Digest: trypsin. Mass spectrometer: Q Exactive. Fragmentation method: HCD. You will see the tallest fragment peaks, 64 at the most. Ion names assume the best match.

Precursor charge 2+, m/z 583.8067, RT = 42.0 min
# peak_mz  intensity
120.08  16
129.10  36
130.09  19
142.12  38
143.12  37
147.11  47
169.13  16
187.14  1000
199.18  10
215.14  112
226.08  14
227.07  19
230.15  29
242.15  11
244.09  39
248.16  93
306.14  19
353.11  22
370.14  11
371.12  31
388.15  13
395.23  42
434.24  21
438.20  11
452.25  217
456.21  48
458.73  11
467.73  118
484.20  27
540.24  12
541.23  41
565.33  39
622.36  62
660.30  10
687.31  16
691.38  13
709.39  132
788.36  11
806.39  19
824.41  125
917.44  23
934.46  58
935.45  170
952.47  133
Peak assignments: 187.14 -> a2 | 452.25 -> y4 | 935.45 -> y9-NH3 | 952.47 -> y9 | 709.39 -> y7 | 824.41 -> y8 | 467.73 -> y9-H2O^2 | 215.14 -> b2 | 248.16 -> y2 | 622.36 -> y6 | 934.46 -> y9-H2O | 147.11 -> y1 | 395.23 -> y3 | 244.09 -> internal QD | 565.33 -> y5 | 129.10 -> y1-H2O | 230.15 -> y2-H2O | 434.24 -> y4-H2O | 130.09 -> y1-NH3 | 306.14 -> internal GFT | 120.08 -> imm F | 691.38 -> y7-H2O | 388.15 -> internal QDSG | 242.15 -> internal IQ
ID: TIQDSGIGFTK, probability 0.99
Molecular formula: C51H83N13O18 | Monoisotopic mass: 1165.5979 Da | Precursor mass error: +0.8 ppm | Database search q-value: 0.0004 | Observed mass: 1165.599 Da | Stretches of unproven order: T1-I2